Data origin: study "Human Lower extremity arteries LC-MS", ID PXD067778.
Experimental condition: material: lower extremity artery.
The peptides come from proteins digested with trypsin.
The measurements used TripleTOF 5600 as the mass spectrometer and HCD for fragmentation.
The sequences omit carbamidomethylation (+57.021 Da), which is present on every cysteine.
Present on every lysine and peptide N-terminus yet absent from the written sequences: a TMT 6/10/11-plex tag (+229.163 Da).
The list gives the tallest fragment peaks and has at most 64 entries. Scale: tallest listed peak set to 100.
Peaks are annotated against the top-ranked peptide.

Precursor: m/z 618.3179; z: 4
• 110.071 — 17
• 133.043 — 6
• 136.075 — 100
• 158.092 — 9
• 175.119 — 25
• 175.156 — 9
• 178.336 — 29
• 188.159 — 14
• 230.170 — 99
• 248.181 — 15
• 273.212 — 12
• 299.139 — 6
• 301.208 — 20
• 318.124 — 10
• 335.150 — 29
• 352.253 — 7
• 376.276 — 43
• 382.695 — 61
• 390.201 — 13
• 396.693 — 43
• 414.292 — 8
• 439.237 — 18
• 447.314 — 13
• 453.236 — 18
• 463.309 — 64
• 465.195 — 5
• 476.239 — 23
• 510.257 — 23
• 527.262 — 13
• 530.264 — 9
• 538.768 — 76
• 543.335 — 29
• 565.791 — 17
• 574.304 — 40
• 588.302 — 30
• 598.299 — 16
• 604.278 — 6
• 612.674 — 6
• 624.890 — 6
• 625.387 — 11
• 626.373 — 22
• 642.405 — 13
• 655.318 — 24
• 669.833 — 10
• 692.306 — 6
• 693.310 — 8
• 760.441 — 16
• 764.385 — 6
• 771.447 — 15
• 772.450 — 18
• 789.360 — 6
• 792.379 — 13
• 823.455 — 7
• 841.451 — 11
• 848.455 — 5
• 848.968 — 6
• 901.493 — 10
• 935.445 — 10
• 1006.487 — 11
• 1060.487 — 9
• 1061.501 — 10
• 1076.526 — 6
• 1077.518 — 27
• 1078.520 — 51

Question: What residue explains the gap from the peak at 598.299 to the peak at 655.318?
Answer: For a gap of 57.019, the match is glycine (G), with residue mass 57.021.

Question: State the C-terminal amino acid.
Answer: K (lysine).

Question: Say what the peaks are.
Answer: 376.28 is y1 +K | 463.31 is y2 +S | 626.37 is y3 +Y | 390.20 is b1 +C | 527.26 is b2 +H | 598.30 is b3 +A | 655.32 is b4 +G | 792.38 is b5 +H | 396.69 is b5^2 | 453.24 is b6^2 +L | 510.26 is b7^2 +N | 1076.53 is b8 +G | 538.77 is b8^2 | 588.30 is b9^2 +V | 669.83 is b10^2 +Y | 823.46 is y6-H2O | 764.39 is a5 | 110.07 is immonium H | 133.04 is immonium C(cam) | 136.08 is immonium Y | 230.17 is whole tag

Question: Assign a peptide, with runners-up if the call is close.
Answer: CHAGHLNGVYYQGGTYSK
P(correct): 90%
Alternatives: nothing close
Likely also present: ALEVEECR (2+), giving 175.12 is y1 | 335.15 is y2 | 414.29 is b2 | 543.34 is b3 | 642.41 is b4 | 692.31 is y5 | 771.45 is b5